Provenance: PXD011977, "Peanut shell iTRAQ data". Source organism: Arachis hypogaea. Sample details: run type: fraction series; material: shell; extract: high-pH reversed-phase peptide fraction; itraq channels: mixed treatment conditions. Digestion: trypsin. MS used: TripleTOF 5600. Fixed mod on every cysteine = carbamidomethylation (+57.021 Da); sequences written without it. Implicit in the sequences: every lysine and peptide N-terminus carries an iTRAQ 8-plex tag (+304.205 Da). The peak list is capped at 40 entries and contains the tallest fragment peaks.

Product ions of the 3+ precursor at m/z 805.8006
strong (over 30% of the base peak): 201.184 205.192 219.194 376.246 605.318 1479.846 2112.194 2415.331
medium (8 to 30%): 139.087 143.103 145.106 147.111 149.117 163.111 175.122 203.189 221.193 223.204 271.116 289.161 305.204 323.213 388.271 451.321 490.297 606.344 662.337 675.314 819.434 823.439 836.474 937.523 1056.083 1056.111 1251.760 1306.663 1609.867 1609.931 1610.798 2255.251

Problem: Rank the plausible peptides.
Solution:
- ANDTIKLDLEENK [0.99]

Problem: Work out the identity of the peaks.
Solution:
b1	376.246
y1	451.321
b2	490.297
b3	605.318
y4	823.439
b6	1251.760
b8	1479.846